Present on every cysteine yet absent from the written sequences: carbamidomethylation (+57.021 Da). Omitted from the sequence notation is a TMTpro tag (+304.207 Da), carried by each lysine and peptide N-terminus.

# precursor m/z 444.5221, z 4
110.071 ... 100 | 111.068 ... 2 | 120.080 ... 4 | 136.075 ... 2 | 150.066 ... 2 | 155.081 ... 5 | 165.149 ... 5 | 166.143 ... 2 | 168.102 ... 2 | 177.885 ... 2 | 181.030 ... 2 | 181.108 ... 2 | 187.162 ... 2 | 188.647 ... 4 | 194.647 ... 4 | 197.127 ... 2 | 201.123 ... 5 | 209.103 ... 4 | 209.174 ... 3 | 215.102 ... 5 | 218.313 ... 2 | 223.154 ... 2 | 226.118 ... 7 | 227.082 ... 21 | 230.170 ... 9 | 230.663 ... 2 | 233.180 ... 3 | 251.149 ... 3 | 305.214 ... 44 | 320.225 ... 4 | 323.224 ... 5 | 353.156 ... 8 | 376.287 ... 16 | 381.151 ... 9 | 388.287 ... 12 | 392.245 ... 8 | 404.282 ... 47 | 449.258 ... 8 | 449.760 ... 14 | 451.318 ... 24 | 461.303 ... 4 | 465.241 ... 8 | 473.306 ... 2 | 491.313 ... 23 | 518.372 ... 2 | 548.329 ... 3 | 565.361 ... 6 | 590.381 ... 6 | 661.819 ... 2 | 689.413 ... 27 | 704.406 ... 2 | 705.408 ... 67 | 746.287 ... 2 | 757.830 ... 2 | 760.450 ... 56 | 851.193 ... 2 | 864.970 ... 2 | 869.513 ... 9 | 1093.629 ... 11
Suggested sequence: VLGDAHITVNK
Probability correct: 0.99
Other candidates: -
PTMs: only the fixed ones
Formula: C67[13C]14H137N17[15N]4O22
Theoretical neutral mass: 1774.0598 Da
Mass error: -0.3 ppm
Cleavages seen: 6 of 10
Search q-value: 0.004
Residues the ladder does not order: L2-D4, I7-V9
Interpreted peaks:
110.071 ... 100 "imm(H)" | 111.068 ... 2 "unassigned" | 120.080 ... 4 "unassigned" | 136.075 ... 2 "unassigned" | 150.066 ... 2 "unassigned" | 155.081 ... 5 "unassigned" | 165.149 ... 5 "unassigned" | 166.143 ... 2 "unassigned" | 168.102 ... 2 "unassigned" | 177.885 ... 2 "unassigned" | 181.030 ... 2 "unassigned" | 181.108 ... 2 "AH-CO internal" | 187.162 ... 2 "unassigned" | 188.647 ... 4 "unassigned" | 194.647 ... 4 "unassigned" | 197.127 ... 2 "unassigned" | 201.123 ... 5 "TV internal" | 209.103 ... 4 "AH internal" | 209.174 ... 3 "unassigned" | 215.102 ... 5 "unassigned" | 218.313 ... 2 "unassigned" | 223.154 ... 2 "HI-CO internal" | 226.118 ... 7 "unassigned" | 227.082 ... 21 "unassigned" | 230.170 ... 9 "unassigned" | 230.663 ... 2 "unassigned" | 233.180 ... 3 "unassigned" | 251.149 ... 3 "HI internal" | 305.214 ... 44 "tag ion" | 320.225 ... 4 "unassigned" | 323.224 ... 5 "unassigned" | 353.156 ... 8 "unassigned" | 376.287 ... 16 "a1" | 381.151 ... 9 "GDAH internal" | 388.287 ... 12 "unassigned" | 392.245 ... 8 "unassigned" | 404.282 ... 47 "b1" | 449.258 ... 8 "b6++" | 449.760 ... 14 "unassigned" | 451.318 ... 24 "y1" | 461.303 ... 4 "unassigned" | 465.241 ... 8 "unassigned" | 473.306 ... 2 "unassigned" | 491.313 ... 23 "unassigned" | 518.372 ... 2 "unassigned" | 548.329 ... 3 "unassigned" | 565.361 ... 6 "y2" | 590.381 ... 6 "unassigned" | 661.819 ... 2 "unassigned" | 689.413 ... 27 "b4" | 704.406 ... 2 "unassigned" | 705.408 ... 67 "unassigned" | 746.287 ... 2 "unassigned" | 757.830 ... 2 "unassigned" | 760.450 ... 56 "b5" | 851.193 ... 2 "unassigned" | 864.970 ... 2 "unassigned" | 869.513 ... 9 "unassigned" | 1093.629 ... 11 "b8-H2O"

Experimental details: Proteins were subjected to digestion with trypsin. MS/MS acquired on Orbitrap Exploris 480. Processing: isotope clusters collapsed and converted to charge 1; other peaks left as measured.